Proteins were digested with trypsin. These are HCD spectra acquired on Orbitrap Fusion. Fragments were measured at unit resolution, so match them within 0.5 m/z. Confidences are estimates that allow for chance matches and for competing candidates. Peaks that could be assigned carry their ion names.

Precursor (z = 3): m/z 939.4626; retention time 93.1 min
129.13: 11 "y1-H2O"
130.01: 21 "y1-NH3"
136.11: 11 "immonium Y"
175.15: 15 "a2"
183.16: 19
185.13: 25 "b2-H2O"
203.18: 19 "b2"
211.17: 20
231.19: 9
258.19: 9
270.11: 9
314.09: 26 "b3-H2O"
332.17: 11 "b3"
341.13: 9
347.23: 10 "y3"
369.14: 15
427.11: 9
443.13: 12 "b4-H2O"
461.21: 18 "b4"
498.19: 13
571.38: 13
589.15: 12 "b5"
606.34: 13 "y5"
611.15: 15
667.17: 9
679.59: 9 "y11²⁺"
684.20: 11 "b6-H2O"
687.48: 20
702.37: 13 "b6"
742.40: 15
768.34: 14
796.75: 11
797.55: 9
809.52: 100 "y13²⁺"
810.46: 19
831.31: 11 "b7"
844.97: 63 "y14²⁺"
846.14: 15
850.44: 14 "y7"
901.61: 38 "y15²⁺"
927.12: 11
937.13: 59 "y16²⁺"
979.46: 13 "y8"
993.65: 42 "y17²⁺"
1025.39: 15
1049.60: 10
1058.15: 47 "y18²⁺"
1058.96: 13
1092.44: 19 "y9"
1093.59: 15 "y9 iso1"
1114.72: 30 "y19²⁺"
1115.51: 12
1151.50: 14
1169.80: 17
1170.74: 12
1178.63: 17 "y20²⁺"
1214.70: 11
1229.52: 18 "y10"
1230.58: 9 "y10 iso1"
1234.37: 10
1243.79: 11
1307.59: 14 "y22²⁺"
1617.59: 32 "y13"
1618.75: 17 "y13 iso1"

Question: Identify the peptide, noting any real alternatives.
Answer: TTEEQLEIALAPYQHLEEDMQSLK
How sure: 99%

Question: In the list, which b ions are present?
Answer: b2, b3, b4, b5, b6 and b7.

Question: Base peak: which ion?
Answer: The signal at m/z 809.52 corresponds to y13²⁺, namely the last 13 residues (PYQHLEEDMQSLK), charge 2+.